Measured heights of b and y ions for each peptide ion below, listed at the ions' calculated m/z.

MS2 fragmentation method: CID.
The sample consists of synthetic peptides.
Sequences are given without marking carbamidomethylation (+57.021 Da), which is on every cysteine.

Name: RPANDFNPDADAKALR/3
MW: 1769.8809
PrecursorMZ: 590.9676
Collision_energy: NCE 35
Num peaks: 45
175.119 4 y1
180.124 1 y3^2
220.124 1 b4^2
244.171 1 y4^2
254.161 7 b2
277.638 1 b5^2
279.690 27 y5^2
288.203 5 y2
325.198 3 b3
337.203 13 y6^2
351.172 2 b6^2
359.240 44 y3
372.722 51 y7^2
408.193 12 b7^2
430.235 4 y8^2
439.241 8 b4
456.720 3 b8^2
478.762 99 y9^2
487.335 22 y4
514.233 10 b9^2
535.783 14 y10^2
549.752 6 b10^2
554.268 56 b5
558.372 26 y5
607.265 4 b11^2
609.317 21 y11^2
642.784 6 b12^2
666.831 1 y12^2
673.399 33 y6
701.337 40 b6
706.831 2 b13^2
742.350 5 b14^2
744.436 39 y7
759.371 4 y14^2
807.897 17 y15^2
815.379 100 b7
859.463 15 y8
912.432 1 b8
956.516 48 y9
1027.459 24 b9
1070.559 3 y10
1098.496 3 b10
1213.523 8 b11
1284.560 4 b12
1332.654 1 y12

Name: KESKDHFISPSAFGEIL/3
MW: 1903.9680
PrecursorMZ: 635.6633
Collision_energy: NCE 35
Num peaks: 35
237.140 1 b4^2
245.186 3 y2
258.145 1 b2
345.177 1 b3
363.182 1 b6^2
374.229 1 y3
431.250 1 y4
436.717 1 b7^2
473.272 1 b4
493.259 2 b8^2
536.775 2 b9^2
578.318 2 y5
585.301 1 b10^2
588.299 1 b5
628.817 1 b11^2
649.356 1 y6
659.346 1 y12^2
664.336 6 b12^2
716.859 1 y13^2
725.358 1 b6
736.388 1 y7
737.870 9 b13^2
766.381 4 b14^2
780.906 1 y14^2
824.422 1 y15^2
830.902 100 b15^2
833.440 1 y8
872.426 1 b7
887.444 48 b16^2
920.472 1 y9
985.510 1 b8
1033.556 1 y10
1072.542 1 b9
1180.625 1 y11
1647.838 1 y15

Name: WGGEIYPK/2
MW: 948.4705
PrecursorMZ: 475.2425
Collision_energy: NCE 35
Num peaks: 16
147.113 5 y1
244.108 100 b2
244.166 100 y2
301.130 5 b3
325.181 1 y5^2
353.692 1 y6^2
382.203 1 y7^2
407.229 78 y3
430.172 16 b4
520.313 77 y4
543.256 9 b5
649.356 12 y5
706.320 94 b6
706.377 94 y6
763.398 88 y7
803.372 6 b7

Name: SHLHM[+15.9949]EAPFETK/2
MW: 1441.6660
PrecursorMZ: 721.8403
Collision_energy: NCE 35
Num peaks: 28
225.098 21 b2
248.160 23 y2
338.182 39 b3
346.684 2 y6^2
376.163 2 b6^2
377.203 9 y3
411.682 6 b7^2
460.208 2 b8^2
475.241 26 b4
533.742 13 b9^2
553.253 20 y9^2
598.264 24 b10^2
609.795 44 y10^2
621.324 80 y5
622.277 38 b5
648.788 18 b11^2
678.324 20 y11^2
692.361 40 y6
751.319 21 b6
821.404 27 y7
822.356 100 b7
919.409 6 b8
968.439 41 y8
1066.477 10 b9
1105.498 75 y9
1195.520 47 b10
1218.582 44 y10
1296.568 6 b11

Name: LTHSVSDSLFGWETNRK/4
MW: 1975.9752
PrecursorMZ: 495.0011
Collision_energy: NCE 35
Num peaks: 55
147.113 1 y1
152.111 1 y2^2
173.440 6 y4^3
209.132 1 y3^2
215.139 1 b2
216.454 1 y5^3
220.119 1 b4^2
259.656 1 y4^2
269.653 3 b5^2
278.480 1 y6^3
297.487 1 y7^3
303.214 1 y2
313.169 3 b6^2
324.177 1 y5^2
346.510 13 y8^3
352.198 1 b3
370.682 11 b7^2
384.205 5 y9^3
413.216 5 y10^3
414.198 9 b8^2
417.217 6 y6^2
417.257 6 y3
439.230 4 b4
445.728 33 y7^2
451.558 2 y11^3
470.740 8 b9^2
513.591 1 y13^3
518.305 2 y4
519.262 100 y8^2
538.298 4 b5
544.275 4 b10^2
572.785 2 b11^2
575.804 15 y9^2
588.288 8 y15^3
619.320 35 y10^2
621.971 9 y16^3
625.330 10 b6
647.347 2 y5
676.833 20 y11^2
720.349 19 y12^2
730.346 1 b13^2
740.357 5 b7
769.884 1 y13^2
780.870 1 b14^2
813.400 1 y14^2
827.389 9 b8
833.426 1 y6
837.892 1 b15^2
881.929 1 y15^2
890.448 1 y7
940.473 3 b9
1037.516 1 y8
1087.542 1 b10
1144.563 1 b11
1150.600 1 y9

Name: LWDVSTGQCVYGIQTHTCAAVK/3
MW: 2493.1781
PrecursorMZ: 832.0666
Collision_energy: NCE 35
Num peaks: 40
246.181 1 y2
300.171 13 b2
317.218 1 y3
325.171 1 y6^2
388.255 1 y4
415.198 18 b3
444.224 1 y8^2
508.253 3 y9^2
514.266 10 b4
548.286 2 y5
564.795 2 y10^2
593.306 3 y11^2
601.298 4 b5
649.334 2 y6
674.838 4 y12^2
702.346 6 b6
724.372 4 y13^2
759.367 6 b7
786.393 3 y7
804.387 21 y14^2
868.416 10 y15^2
887.426 3 b8
887.440 3 y8
896.927 41 y16^2
923.433 1 b16^2
947.451 38 y17^2
990.967 100 y18^2
1015.499 3 y9
1089.491 10 b19^2
1098.015 95 y20^2
1128.583 1 y10
1146.525 1 b10
1174.544 4 b21^2
1185.604 2 y11
1309.588 1 b11
1348.668 1 y12
1366.610 1 b12
1447.736 1 y13
1479.694 1 b13
1708.800 1 b15